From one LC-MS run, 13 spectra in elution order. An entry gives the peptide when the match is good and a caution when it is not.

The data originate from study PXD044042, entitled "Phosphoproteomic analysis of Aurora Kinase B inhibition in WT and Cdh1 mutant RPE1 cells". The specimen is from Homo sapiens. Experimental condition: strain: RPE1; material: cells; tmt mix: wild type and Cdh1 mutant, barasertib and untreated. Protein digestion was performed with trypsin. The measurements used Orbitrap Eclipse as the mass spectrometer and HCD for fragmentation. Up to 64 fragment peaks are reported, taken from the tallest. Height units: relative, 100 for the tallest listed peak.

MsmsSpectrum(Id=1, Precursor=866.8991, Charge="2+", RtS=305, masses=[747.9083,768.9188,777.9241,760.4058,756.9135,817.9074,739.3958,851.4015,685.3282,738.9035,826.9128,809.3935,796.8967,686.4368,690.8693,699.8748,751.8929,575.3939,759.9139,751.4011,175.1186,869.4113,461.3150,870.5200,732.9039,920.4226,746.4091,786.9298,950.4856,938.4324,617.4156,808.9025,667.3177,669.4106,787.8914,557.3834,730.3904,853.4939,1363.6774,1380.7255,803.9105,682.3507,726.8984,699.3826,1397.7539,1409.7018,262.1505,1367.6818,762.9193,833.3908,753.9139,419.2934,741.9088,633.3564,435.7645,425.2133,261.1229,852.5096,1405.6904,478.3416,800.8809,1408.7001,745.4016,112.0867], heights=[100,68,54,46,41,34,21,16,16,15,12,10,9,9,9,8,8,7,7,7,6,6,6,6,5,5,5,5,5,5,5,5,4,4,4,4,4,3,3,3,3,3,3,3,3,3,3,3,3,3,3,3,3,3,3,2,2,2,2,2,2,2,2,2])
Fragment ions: immonium R-17 = 112.0867, y1 = 175.1186, y2 = 262.1505, y3 = 425.2133, b1 = 461.3150, b2 = 617.4156, y5-18 = 667.3177, y5 = 685.3282, b3-98 = 686.4368, precursor-98^2 = 817.9074, y7-98 = 851.4015, b5-98 = 950.4856
Plausible peptides:
1) (+304.21)-RRS(+79.97)PS(+79.97)PYYSR	99%
Molecular formula: C63[13C]7H112N20[15N]2O25P2 | Precursor error: +1.0 ppm | Order not fixed by the main ion series: S3-S5, P6-Y7

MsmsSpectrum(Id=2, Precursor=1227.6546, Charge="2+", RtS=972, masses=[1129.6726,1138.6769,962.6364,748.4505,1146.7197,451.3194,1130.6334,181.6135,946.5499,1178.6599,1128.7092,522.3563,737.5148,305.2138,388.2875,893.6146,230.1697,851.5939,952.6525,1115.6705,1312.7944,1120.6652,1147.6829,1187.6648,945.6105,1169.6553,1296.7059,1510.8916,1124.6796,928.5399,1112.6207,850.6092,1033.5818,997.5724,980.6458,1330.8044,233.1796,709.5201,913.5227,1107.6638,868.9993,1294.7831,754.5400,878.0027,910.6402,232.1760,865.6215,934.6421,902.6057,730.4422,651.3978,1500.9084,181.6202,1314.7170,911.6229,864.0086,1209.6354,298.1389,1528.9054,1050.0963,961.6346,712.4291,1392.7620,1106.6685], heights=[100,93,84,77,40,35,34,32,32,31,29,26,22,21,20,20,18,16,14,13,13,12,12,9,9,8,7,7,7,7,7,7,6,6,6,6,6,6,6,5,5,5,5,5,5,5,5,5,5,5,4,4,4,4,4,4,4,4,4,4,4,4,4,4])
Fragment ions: int. PEA = 298.1389, whole tag = 305.2138, y1 = 451.3194, y2 = 522.3563, y3 = 651.3978, a1 = 709.5201, y4-18 = 730.4422, b1 = 737.5148, y4 = 748.4505, a2 = 865.6215, b2 = 893.6146, y6-18 = 928.5399, y6 = 946.5499, b3-98 = 962.6364, y7 = 1033.5818, y8-18 = 1112.6207, y8 = 1130.6334, precursor-98^2 = 1178.6599, y10-98 = 1296.7059
Plausible peptides:
1) (+304.21)-K(+304.21)RS(+79.97)PS(+79.97)PSPTPEAK(+304.21)	85%
2) (+304.21)-K(+304.21)RSPS(+79.97)PS(+79.97)PTPEAK(+304.21)	5%
Molecular formula: C83[13C]21H177N21[15N]6O35P2 | Precursor error: +1.8 ppm | From protein: SWI/SNF complex subunit SMARCC2 (SMARCC2, Q8TAQ2) | Order not fixed by the main ion series: S3-S5, P8-T9

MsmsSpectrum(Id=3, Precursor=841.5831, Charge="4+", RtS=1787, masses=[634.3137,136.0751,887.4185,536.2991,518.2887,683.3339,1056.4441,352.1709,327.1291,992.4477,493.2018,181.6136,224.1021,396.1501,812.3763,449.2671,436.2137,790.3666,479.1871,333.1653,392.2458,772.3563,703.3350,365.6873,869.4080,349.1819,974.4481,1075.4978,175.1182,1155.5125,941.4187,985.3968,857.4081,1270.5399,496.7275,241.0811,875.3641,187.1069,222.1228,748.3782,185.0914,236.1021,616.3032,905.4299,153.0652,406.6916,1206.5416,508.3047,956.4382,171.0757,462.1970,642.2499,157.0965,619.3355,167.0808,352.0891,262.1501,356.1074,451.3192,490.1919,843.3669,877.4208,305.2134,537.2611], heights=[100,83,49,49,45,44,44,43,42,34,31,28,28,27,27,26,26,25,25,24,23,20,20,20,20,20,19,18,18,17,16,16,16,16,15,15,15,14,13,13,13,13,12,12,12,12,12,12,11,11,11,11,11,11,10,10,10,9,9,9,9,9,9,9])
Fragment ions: immonium Y = 136.0751, int. SP-28 = 157.0965, int. SP-18 = 167.0808, y1 = 175.1182, int. SP = 185.0914, y2 = 262.1501, whole tag = 305.2134, int. PGGD = 327.1291, y3 = 349.1819, int. PSS(+79.97) = 352.0891, y7-98^2 = 352.1709, b1 = 392.2458, y4 = 436.2137, b2 = 449.2671, int. PGGDY = 490.1919, y9^2 = 493.2018, a3 = 508.3047, b3-18 = 518.2887, b3 = 536.2991, y5 = 537.2611, y6-18 = 616.3032, b4-64 = 619.3355, y6 = 634.3137, b4 = 683.3339, y7-98 = 703.3350, b5-64 = 748.3782, y8-98 = 790.3666, b5 = 812.3763, b6-64 = 877.4208, y9-98 = 887.4185, b6 = 941.4187, y10-98 = 974.4481, y9 = 985.3968, b7-64 = 992.4477, b7 = 1056.4441, y11-98 = 1075.4978, b8 = 1155.5125, b9-64 = 1206.5416, b9 = 1270.5399
Plausible peptides:
1) (+304.21)-SGSM(+15.99)EEDVDTS(+79.97)PGGDYYTSPSS(+79.97)PTSSSR	80%
2) (+304.21)-SGSM(+15.99)EEDVDTSPGGDY(+79.97)YTSPSS(+79.97)PTSSSR	5%
3) (+304.21)-SGSM(+15.99)EEDVDT(+79.97)SPGGDYYTSPSS(+79.97)PTSSSR	5%
4) (+304.21)-SGSM(+15.99)EEDVDTSPGGDYY(+79.97)TSPSS(+79.97)PTSSSR	5%
From protein: Nuclear factor 1 C-type (NFIC, P08651)

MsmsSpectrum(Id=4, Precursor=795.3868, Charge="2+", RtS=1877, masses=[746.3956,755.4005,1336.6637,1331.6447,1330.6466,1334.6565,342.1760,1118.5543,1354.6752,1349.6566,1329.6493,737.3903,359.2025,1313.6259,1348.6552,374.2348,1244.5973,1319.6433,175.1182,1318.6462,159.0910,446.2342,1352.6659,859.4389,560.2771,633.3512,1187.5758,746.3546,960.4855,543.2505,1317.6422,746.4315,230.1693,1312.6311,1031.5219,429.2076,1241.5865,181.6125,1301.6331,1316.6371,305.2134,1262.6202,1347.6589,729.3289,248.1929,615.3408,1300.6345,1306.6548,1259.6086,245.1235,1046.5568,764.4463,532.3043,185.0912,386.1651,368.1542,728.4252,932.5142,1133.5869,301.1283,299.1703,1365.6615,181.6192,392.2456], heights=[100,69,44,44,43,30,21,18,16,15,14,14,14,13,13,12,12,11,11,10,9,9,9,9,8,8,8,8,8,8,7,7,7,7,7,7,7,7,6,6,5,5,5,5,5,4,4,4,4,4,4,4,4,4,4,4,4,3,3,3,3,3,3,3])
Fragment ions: immonium W = 159.0910, y1 = 175.1182, y2-17 = 245.1235, whole tag = 305.2134, y3-17 = 342.1760, y3 = 359.2025, int. NSPS = 386.1651, y4-17 = 429.2076, y4 = 446.2342, b3-98 = 532.3043, y5-17 = 543.2505, y5 = 560.2771, b4-98 = 633.3512, y6-17 = 729.3289, y6 = 746.3546, precursor-98^2 = 746.3956, b5-98 = 746.4315, y7 = 859.4389, b6-98 = 932.5142, y8 = 960.4855, y9 = 1031.5219, b7-98 = 1046.5568, y10 = 1118.5543, b8-98 = 1133.5869
Plausible peptides:
1) (+304.21)-S(+79.97)SATLWNSPSR	98%
Molecular formula: C59[13C]7H106N17[15N]2O24P | Precursor error: +1.2 ppm | From protein: MAP7 domain-containing protein 1 (MAP7D1, Q3KQU3) | Order not fixed by the main ion series: P9-S10

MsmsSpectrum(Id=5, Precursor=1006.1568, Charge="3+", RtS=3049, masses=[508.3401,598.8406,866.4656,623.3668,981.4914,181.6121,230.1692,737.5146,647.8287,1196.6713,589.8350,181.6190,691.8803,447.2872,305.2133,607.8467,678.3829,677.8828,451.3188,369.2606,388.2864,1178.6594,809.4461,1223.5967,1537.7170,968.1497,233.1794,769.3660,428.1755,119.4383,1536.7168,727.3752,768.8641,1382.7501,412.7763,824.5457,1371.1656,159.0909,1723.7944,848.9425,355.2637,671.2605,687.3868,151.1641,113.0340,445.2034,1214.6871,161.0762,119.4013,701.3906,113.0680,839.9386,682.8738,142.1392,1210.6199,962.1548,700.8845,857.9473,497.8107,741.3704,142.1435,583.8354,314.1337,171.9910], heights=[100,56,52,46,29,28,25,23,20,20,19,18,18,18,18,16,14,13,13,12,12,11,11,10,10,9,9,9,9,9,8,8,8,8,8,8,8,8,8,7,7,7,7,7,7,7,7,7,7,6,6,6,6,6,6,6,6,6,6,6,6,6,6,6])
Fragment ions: immonium W = 159.0909, whole tag = 305.2133, int. PTD = 314.1337, b1^2 = 369.2606, b2^2 = 412.7763, int. PTDN = 428.1755, b3-98^2 = 447.2872, y1 = 451.3188, b4-98^2 = 497.8107, y2 = 508.3401, b6-98^2 = 598.8406, y3 = 623.3668, b6^2 = 647.8287, int. PTDNQD = 671.2605, b7-98^2 = 691.8803, b1 = 737.5146, y11^2 = 768.8641, y11^2+i = 769.3660, y4 = 809.4461, b2 = 824.5457, y5 = 866.4656, y6 = 981.4914, b6-98 = 1196.6713, y8 = 1223.5967, b7-98 = 1382.7501, y11 = 1536.7168, y11+i = 1537.7170
Plausible peptides:
1) (+304.21)-K(+304.21)SS(+79.97)TSDWPTDNQDGWDGK(+304.21)	95%
Molecular formula: C109[13C]21H198N27[15N]6O46P | Precursor error: +1.7 ppm | From protein: Histone acetyltransferase KAT6A (KAT6A, Q92794) | Order not fixed by the main ion series: S3-D6, P8-D10, N11-Q12

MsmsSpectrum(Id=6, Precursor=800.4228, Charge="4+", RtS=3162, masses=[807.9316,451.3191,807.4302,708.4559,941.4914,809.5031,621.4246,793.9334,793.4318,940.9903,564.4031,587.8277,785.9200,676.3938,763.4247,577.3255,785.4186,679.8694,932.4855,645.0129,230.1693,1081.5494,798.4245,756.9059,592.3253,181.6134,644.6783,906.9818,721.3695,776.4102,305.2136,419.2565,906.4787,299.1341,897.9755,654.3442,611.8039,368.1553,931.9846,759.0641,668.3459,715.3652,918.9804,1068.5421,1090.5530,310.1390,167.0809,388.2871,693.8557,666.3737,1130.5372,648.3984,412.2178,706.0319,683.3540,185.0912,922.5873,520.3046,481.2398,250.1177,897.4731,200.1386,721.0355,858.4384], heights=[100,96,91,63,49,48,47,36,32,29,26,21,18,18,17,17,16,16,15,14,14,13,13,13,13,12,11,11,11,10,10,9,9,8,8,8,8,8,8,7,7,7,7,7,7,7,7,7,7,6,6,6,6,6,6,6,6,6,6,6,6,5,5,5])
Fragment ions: int. SP-18 = 167.0809, int. SP = 185.0912, int. PSN = 299.1341, whole tag = 305.2136, int. PSNL = 412.2178, b1 = 419.2565, y1 = 451.3191, b2 = 520.3046, y2 = 564.4031, b3 = 577.3255, b9^2 = 587.8277, y3 = 621.4246, a4 = 648.3984, b4 = 676.3938, b11^2 = 679.8694, y4 = 708.4559, b13^2 = 756.9059, b5 = 763.4247, b14-18^2 = 798.4245, b14^2 = 807.4302, b14^2+i = 807.9316, y5 = 809.5031, b16-18^2 = 897.4731, b16-17^2 = 897.9755, b16^2 = 906.4787, b16^2+i = 906.9818, y6 = 922.5873, b17-98^2 = 940.9903, b17-98^2+i = 941.4914, b20-17^2 = 1130.5372
Plausible peptides:
1) (+304.21)-NTGVSPASRPSPGTPTS(+79.97)PSNLTSGLK(+304.21)	65%
2) (+304.21)-NTGVSPASRPSPGT(+79.97)PTSPSNLTSGLK(+304.21)	25%
3) (+304.21)-NTGVSPASRPSPGTPT(+79.97)SPSNLTSGLK(+304.21)	10%
From protein: Regulation of nuclear pre-mRNA domain-containing protein 2 (RPRD2, Q5VT52)

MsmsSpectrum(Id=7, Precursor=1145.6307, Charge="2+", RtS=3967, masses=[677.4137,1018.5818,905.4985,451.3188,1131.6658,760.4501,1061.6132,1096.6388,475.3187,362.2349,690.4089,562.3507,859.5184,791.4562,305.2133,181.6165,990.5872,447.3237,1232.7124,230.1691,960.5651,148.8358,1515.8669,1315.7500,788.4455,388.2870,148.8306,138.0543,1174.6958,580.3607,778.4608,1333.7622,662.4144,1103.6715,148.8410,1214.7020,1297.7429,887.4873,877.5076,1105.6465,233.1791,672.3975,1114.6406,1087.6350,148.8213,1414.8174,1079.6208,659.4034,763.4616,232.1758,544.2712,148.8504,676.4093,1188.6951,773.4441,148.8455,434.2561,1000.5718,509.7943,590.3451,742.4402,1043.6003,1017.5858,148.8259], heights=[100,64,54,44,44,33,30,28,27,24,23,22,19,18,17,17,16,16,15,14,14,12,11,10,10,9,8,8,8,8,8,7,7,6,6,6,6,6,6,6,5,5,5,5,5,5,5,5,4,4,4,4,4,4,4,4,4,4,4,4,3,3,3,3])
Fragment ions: whole tag = 305.2133, b1 = 362.2349, a2 = 447.3237, y1 = 451.3188, b2 = 475.3187, b3 = 562.3507, y2 = 580.3607, y3-18 = 659.4034, a4 = 662.4144, b4-18 = 672.3975, y3 = 677.4137, b4 = 690.4089, y4-98 = 760.4501, a5 = 763.4616, b5-18 = 773.4441, b5 = 791.4562, y5-98 = 859.5184, a6 = 877.5076, b6-18 = 887.4873, b6 = 905.4985, y6-98 = 960.5651, a7 = 990.5872, b7-18 = 1000.5718, b7 = 1018.5818, y7-98 = 1061.6132, precursor-98^2 = 1096.6388, a8 = 1103.6715, b8-17 = 1114.6406, b8 = 1131.6658, y8-98 = 1174.6958, b9-18 = 1214.7020, b9 = 1232.7124, b10-18 = 1315.7500, b10 = 1333.7622, b11-18 = 1414.8174, b12-98 = 1515.8669
Plausible peptides:
1) (+304.21)-GISQTNLITTVT(+79.97)PEK(+304.21)	98%
Molecular formula: C85[13C]14H171N20[15N]4O34P | Precursor error: -0.4 ppm | From protein: Band 4.1-like protein 3 (EPB41L3, Q9Y2J2) | Order not fixed by the main ion series: V11-T12

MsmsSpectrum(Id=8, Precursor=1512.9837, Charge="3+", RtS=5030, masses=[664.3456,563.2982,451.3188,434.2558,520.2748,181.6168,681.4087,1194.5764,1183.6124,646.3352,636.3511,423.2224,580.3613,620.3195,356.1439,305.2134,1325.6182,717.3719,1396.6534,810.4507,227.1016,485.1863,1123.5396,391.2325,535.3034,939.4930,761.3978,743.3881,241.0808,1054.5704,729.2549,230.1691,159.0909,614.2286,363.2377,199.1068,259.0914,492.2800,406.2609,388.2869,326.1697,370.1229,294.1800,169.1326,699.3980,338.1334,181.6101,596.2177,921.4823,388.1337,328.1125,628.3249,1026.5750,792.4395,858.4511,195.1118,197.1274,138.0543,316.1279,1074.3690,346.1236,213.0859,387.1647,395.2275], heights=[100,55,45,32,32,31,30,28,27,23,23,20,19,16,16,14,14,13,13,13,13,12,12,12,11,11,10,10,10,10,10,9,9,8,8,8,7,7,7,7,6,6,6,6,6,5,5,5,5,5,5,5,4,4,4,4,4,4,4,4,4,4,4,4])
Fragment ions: immonium W = 159.0909, int. PV-28 = 169.1326, int. PP = 195.1118, int. PV = 197.1274, int. TP = 199.1068, int. EP = 227.1016, int. EE-18 = 241.0808, int. EE = 259.0914, int. PPV = 294.1800, whole tag = 305.2134, int. WE = 316.1279, int. PVE = 326.1697, int. EDT-18 = 328.1125, int. EPE-18 = 338.1334, int. EDT = 346.1236, int. EPE = 356.1439, int. EEE-18 = 370.1229, int. WEA = 387.1647, int. EEE = 388.1337, int. PPPV = 391.2325, a1 = 406.2609, int. PPVE = 423.2224, b1 = 434.2558, y1 = 451.3188, int. EPEE = 485.1863, int. PPPVE = 520.2748, a2 = 535.3034, b2 = 563.2982, y2 = 580.3613, int. PEEEE = 614.2286, a3 = 636.3511, b3-18 = 646.3352, b3 = 664.3456, y3 = 681.4087, int. PEEEED = 729.2549, b4-18 = 743.3881, b4 = 761.3978, y4-18 = 792.4395, y4 = 810.4507, b5 = 858.4511, y5-18 = 921.4823, y5 = 939.4930, a7 = 1026.5750, b7 = 1054.5704, y7-98 = 1123.5396, b8 = 1183.6124, y8-98 = 1194.5764, y9-98 = 1325.6182, y10-98 = 1396.6534
Plausible peptides:
1) (+304.21)-EETPPPVEPEEEEDTEDAGLDDWEAMAS(+79.97)DEETEK(+304.21)	90%
Molecular formula: C175[13C]14H285N38[15N]4O82PS | Precursor error: +1.3 ppm | From protein: Eukaryotic translation initiation factor 5B (EIF5B, O60841) | Order not fixed by the main ion series: P6-V7, P9-D29

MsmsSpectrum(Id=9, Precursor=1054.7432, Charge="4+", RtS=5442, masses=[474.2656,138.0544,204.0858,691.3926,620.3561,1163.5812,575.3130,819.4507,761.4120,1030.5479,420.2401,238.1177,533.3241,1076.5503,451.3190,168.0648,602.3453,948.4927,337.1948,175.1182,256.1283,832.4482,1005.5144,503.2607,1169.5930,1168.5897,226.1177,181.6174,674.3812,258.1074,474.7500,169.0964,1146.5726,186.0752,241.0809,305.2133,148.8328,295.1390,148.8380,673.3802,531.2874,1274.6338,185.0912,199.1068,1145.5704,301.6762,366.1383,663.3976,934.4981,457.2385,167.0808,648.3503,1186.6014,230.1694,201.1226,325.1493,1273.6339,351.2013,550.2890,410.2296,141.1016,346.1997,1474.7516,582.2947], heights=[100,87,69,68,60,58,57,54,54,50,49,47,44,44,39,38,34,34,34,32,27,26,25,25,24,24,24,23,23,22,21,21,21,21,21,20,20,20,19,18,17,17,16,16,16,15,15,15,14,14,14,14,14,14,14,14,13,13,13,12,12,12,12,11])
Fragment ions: int. PA-28 = 141.1016, int. SP-18 = 167.0808, int. PA = 169.0964, y1 = 175.1182, int. SP = 185.0912, int. PT = 199.1068, int. IS = 201.1226, int. PQ = 226.1177, int. ASP-18 = 238.1177, int. ASP = 256.1283, int. QE = 258.1074, whole tag = 305.2133, b1 = 420.2401, y4-17 = 457.2385, y4 = 474.2656, b2 = 533.3241, y11-98^2 = 550.2890, y5 = 575.3130, b3-18 = 602.3453, b3 = 620.3561, a4 = 663.3976, b4-18 = 673.3802, y6 = 674.3812, b4 = 691.3926, y7 = 761.4120, b5 = 819.4507, y8 = 832.4482, b6 = 948.4927, b7 = 1005.5144, y10 = 1030.5479, b8 = 1076.5503, b9-18 = 1145.5704, b9-18+i = 1146.5726, b9 = 1163.5812, y12-98 = 1186.6014, y13-98 = 1273.6339, y13-98+i = 1274.6338
Plausible peptides:
1) (+304.21)-DISAQEGASPASLM(+15.99)AMGTTS(+79.97)PQLSLSSS(+79.97)PTASVTPTTR	45%
2) (+304.21)-DISAQEGASPAS(+79.97)LM(+15.99)AMGTTSPQLSLSSS(+79.97)PTASVTPTTR	20%
3) (+304.21)-DISAQEGASPASLM(+15.99)AMGTTSPQLS(+79.97)LSSS(+79.97)PTASVTPTTR	10%
4) (+304.21)-DISAQEGASPASLM(+15.99)AMGTT(+79.97)SPQLSLSSS(+79.97)PTASVTPTTR	5%
From protein: Cytospin-A (SPECC1L, Q69YQ0)

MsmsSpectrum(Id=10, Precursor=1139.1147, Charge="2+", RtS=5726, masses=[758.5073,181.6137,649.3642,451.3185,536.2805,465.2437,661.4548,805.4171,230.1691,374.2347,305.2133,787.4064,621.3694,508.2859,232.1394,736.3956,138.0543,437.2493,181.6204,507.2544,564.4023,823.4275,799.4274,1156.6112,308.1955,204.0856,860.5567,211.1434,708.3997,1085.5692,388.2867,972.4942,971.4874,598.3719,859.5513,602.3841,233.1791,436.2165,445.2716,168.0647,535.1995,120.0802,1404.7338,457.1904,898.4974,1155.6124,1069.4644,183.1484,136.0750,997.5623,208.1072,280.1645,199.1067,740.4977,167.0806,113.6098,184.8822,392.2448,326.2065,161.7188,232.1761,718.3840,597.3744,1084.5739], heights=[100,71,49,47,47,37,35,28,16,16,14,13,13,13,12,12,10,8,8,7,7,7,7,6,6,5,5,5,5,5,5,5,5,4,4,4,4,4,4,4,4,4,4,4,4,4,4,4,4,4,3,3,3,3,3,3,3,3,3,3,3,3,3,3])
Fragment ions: immonium F = 120.0802, int. PI-28 = 183.1484, int. TP = 199.1067, int. PI = 211.1434, whole tag = 305.2133, int. PPI = 308.1955, a1 = 437.2493, y1 = 451.3185, b1 = 465.2437, a2 = 508.2859, b2 = 536.2805, y2 = 564.4023, a3 = 621.3694, b3 = 649.3642, y3 = 661.4548, a4 = 708.3997, b4-18 = 718.3840, b4 = 736.3956, y4-18 = 740.4977, y4 = 758.5073, b5-98 = 805.4171, y5 = 859.5513, b7-18 = 1069.4644
Plausible peptides:
1) (+304.21)-C(+57.02)ALSS(+79.97)PSLAFTPPIK(+304.21)	50%
2) (+304.21)-C(+57.02)ALSSPS(+79.97)LAFTPPIK(+304.21)	45%
From protein: Nucleoporin NUP35 (NUP35, Q8NFH5)

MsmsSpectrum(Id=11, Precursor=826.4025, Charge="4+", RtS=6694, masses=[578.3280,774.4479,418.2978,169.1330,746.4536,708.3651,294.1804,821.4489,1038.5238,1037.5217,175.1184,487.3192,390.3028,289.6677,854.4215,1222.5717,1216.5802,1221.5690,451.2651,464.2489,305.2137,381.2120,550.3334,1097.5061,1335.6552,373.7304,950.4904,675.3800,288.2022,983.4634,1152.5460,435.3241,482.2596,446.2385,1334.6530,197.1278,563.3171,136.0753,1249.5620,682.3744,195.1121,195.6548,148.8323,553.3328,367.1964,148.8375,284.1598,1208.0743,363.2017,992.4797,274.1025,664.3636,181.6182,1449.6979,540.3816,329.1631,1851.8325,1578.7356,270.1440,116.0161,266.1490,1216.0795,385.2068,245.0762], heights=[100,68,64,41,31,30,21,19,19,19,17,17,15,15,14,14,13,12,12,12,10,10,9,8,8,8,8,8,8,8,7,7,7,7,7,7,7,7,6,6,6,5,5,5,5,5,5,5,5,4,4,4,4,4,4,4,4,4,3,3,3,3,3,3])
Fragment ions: immonium Y = 136.0753, int. PV-28 = 169.1330, y1 = 175.1184, int. PP = 195.1121, int. PV = 197.1278, int. DE = 245.0762, int. PVS-18 = 266.1490, int. TGD = 274.1025, int. PVS = 284.1598, y2 = 288.2022, int. PVP = 294.1804, whole tag = 305.2137, int. PPVS = 381.2120, int. PVST = 385.2068, a1 = 390.3028, b1 = 418.2978, y3 = 451.2651, int. PPVST = 482.2596, a2 = 550.3334, b2 = 578.3280, b3 = 675.3800, y5 = 708.3651, a4 = 746.4536, b4 = 774.4479, y6 = 821.4489, y7 = 950.4904, y8 = 1037.5217, y8+i = 1038.5238, y9 = 1152.5460, y22-98^2 = 1216.0795, y10-98 = 1221.5690, y10-98+i = 1222.5717, y11-98 = 1334.6530, y11-98+i = 1335.6552
Plausible peptides:
1) (+304.21)-IC(+57.02)PVPPVSTVTGDENIS(+79.97)DSEIEQYLR	55%
2) (+304.21)-IC(+57.02)PVPPVS(+79.97)TVTGDENISDSEIEQYLR	30%
3) (+304.21)-IC(+57.02)PVPPVST(+79.97)VTGDENISDSEIEQYLR	10%
From protein: Transcription factor IIIB 50 kDa subunit (BRF2, Q9HAW0)

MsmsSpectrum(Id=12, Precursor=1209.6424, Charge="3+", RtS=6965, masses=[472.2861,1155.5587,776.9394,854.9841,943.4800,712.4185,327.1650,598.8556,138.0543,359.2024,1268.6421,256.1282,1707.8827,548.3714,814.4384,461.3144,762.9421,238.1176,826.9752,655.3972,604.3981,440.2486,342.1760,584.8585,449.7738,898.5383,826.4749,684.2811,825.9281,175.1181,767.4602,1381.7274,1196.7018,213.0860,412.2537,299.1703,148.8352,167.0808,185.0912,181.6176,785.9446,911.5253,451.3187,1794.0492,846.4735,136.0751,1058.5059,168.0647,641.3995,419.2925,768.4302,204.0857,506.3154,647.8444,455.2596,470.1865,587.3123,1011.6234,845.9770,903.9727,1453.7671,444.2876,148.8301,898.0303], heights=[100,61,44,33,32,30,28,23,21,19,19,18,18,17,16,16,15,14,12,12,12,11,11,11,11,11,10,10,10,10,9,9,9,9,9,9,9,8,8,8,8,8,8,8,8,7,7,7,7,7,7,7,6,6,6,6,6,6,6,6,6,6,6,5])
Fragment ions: int. PS-18 = 167.0808, y1 = 175.1181, int. PS = 185.0912, int. PD = 213.0860, int. PSA-18 = 238.1176, int. PSA = 256.1282, int. LGQ = 299.1703, int. PSAA = 327.1650, y3-17 = 342.1760, y3 = 359.2024, int. LGQL = 412.2537, int. PSAAI = 440.2486, b6-98^2 = 449.7738, y4-17 = 455.2596, b1 = 461.3144, int. PDEGA = 470.1865, y4 = 472.2861, b7-98^2 = 506.3154, y5 = 587.3123, b9-98^2 = 598.8556, b9^2 = 647.8444, b10-98^2 = 655.3972, b11-98^2 = 712.4185, b12-98^2 = 776.9394, y8 = 814.4384, b12^2 = 825.9281, b13-98^2 = 826.4749, b13-98^2+i = 826.9752, b14-98^2 = 854.9841, b6-98 = 898.5383, b14^2 = 903.9727, b15-98^2 = 911.5253, y9 = 943.4800, b7-98 = 1011.6234, y10 = 1058.5059, y11 = 1155.5587, b9-98 = 1196.7018, y12 = 1268.6421, y13 = 1381.7274, y17 = 1707.8827
Plausible peptides:
1) (+304.21)-RPLSAS(+79.97)LGQLNEVGLPSAAILPDEGAVDLPSR	70%
2) (+304.21)-RPLS(+79.97)ASLGQLNEVGLPSAAILPDEGAVDLPSR	30%
From protein: Roquin-1 (RC3H1, Q5TC82)

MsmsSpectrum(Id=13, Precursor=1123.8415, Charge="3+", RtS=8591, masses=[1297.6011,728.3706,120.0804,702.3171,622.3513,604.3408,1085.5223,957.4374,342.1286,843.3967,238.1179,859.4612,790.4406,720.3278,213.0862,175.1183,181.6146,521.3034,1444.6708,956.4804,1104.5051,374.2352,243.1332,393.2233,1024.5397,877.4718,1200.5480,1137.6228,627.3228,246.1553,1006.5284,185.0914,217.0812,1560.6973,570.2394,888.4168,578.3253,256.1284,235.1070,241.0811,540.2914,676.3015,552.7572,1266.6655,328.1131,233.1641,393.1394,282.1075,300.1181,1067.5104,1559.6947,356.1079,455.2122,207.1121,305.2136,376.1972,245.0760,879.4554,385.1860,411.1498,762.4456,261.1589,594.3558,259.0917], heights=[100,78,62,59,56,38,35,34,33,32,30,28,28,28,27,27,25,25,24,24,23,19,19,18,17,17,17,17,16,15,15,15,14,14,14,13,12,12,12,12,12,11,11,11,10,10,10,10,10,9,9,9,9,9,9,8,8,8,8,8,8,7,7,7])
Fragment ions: immonium F = 120.0804, y1 = 175.1183, int. PD-28 = 185.0914, int. SF-28 = 207.1121, int. PD = 213.0862, int. DT = 217.0812, int. FL-28 = 233.1641, int. SF = 235.1070, int. PAS-18 = 238.1179, int. EE-18 = 241.0811, int. LE = 243.1332, int. ED = 245.0760, y2 = 246.1553, int. PAS = 256.1284, int. EE = 259.0917, int. FL = 261.1589, whole tag = 305.2136, int. PDE = 342.1286, y3-17 = 376.1972, y3 = 393.2233, int. PDEL = 455.2122, b2-98 = 521.3034, y4 = 540.2914, int. PDELD = 570.2394, b3-98 = 622.3513, y5 = 627.3228, b3-18 = 702.3171, b3 = 720.3278, y6 = 728.3706, b5-98 = 790.4406, y7 = 843.3967, b6-98 = 877.4718, b5 = 888.4168, y8 = 956.4804, b6-18 = 957.4374, b7-98 = 1024.5397, y9-18 = 1067.5104, y9 = 1085.5223, b7-18 = 1104.5051, b8-98 = 1137.6228, y10 = 1200.5480, b9-98 = 1266.6655, y11 = 1297.6011, y12 = 1444.6708, y13 = 1559.6947, y13+i = 1560.6973
Plausible peptides:
1) (+304.21)-S(+79.97)FTPASFLEEDTTDFPDELDTSFFAR	95%
Molecular formula: C143[13C]7H215N30[15N]2O54P | Precursor error: +1.5 ppm | From protein: Inactive rhomboid protein 1 (RHBDF1, Q96CC6) | Order not fixed by the main ion series: S1-T3, P4-A5, S6-T13